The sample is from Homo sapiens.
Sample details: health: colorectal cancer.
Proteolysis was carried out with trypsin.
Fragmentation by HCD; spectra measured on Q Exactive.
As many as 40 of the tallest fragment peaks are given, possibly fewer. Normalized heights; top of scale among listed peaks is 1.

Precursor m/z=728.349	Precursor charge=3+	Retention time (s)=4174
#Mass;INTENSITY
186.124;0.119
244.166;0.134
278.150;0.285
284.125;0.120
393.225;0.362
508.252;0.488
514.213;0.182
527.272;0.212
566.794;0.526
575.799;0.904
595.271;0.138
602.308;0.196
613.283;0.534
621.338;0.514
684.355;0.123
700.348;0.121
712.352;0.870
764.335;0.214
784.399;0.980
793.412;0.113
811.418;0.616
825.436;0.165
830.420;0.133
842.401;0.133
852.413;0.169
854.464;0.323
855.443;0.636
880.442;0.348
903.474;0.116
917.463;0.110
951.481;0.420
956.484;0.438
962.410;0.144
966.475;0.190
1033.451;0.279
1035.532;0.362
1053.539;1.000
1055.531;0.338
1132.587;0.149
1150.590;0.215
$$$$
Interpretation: VPADTEVVC[Trioxidation]APPTAYIDFAR
Certainty: fairly high, 90%
Mods: trioxidation on C9
Chemical formula: C96H147N23O33S
Calculated mass: 2182.0252 Da
Backbone bonds with an ion: 12 of 19
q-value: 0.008
Organism: Homo sapiens
Order taken from the database: V1-E6, F18-R20
Assigned peaks:
y3	393.225
y4	508.252
y5	621.338
y6	784.399
y7	855.443
y8	956.484
y9	1053.539
y9 2+	527.272
y10	1150.590
y10 2+	575.799
b6	613.283
b7	712.352
b8	811.418
b9	962.410
b10	1033.451
y9-H2O	1035.532
y10-H2O	1132.587
y10-H2O 2+	566.794
y11-H2O 2+	602.308
b6-H2O	595.271
b8-H2O	793.412
a7	684.355
int. PAD	284.125
int. PADTE	514.213